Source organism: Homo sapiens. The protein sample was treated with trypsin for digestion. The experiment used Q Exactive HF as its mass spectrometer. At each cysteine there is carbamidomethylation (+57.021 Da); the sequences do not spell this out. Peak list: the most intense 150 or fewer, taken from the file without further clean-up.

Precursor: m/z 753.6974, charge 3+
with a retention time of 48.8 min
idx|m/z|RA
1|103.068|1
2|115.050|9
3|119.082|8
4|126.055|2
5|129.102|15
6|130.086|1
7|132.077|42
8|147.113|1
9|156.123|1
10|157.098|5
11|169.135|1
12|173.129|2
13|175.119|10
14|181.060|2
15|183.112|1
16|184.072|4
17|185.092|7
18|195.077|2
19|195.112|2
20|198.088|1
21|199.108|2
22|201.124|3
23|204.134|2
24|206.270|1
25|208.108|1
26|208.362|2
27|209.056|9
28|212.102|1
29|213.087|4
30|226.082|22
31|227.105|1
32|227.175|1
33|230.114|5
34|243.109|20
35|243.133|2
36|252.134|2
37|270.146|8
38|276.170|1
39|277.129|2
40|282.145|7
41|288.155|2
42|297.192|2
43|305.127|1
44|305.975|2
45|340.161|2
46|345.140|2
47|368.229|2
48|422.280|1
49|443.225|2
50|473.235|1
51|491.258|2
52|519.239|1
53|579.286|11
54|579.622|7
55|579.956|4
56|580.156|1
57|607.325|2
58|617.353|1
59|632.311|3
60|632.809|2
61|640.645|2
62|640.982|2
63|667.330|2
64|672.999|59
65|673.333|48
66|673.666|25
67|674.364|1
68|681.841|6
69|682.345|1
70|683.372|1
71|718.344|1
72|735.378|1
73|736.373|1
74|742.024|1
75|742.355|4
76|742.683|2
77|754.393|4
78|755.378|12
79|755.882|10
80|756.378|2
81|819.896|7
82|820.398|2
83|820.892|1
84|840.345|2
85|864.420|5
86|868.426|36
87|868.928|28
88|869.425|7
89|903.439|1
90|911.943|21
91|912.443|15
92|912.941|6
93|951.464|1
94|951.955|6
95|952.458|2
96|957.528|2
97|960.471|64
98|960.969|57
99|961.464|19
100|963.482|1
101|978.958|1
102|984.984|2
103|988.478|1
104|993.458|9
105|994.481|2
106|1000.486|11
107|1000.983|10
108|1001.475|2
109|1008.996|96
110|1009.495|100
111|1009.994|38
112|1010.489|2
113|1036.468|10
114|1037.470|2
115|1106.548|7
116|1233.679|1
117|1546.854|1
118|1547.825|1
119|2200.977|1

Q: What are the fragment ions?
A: 175.119 -> y1 +R, 840.345 -> y7, 1036.468 -> y9 +PV, 632.311 -> y11++ +AR, 681.841 -> y12++ +V, 755.378 -> y13++ +F, 819.896 -> y14++ +E, 960.471 -> y17++ +PSP, 640.645 -> y17+++, 1008.996 -> y18++ +P, 672.999 -> y18+++, 243.109 -> b2 +NQ, 340.161 -> b3 +P, 868.426 -> b16++, 911.943 -> b17++ +S, 951.464 -> y17-H2O++, 951.955 -> y17-NH3++, 1000.486 -> y18-NH3++, 226.082 -> b2-NH3, 903.439 -> b17-NH3++, 129.102 -> internal VG-CO, 157.098 -> internal VG, 185.092 -> internal PS, 195.112 -> internal PP, 199.108 -> internal PE-CO, 227.105 -> internal PE, 282.145 -> internal PPS, 473.235 -> internal PEFV, 632.809 -> y11++ 13C, 640.982 -> y17+++ 13C, 673.333 -> y18+++ 13C, 673.666 -> y18+++ 13C2, 682.345 -> y12++ 13C, 755.882 -> y13++ 13C, 756.378 -> y13++ 13C2, 820.398 -> y14++ 13C, 820.892 -> y14++ 13C2, 868.928 -> b16++ 13C, 869.425 -> b16++ 13C2, 912.443 -> b17++ 13C, 912.941 -> b17++ 13C2, 952.458 -> y17-NH3++ 13C, 960.969 -> y17++ 13C, 961.464 -> y17++ 13C2, 1000.983 -> y18-NH3++ 13C, 1009.495 -> y18++ 13C, 1009.994 -> y18++ 13C2, 1010.489 -> y18++ 13C3, 1037.470 -> y9 13C

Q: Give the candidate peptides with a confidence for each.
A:
1) NQPPSPEFVARPVGVCSMMR, confident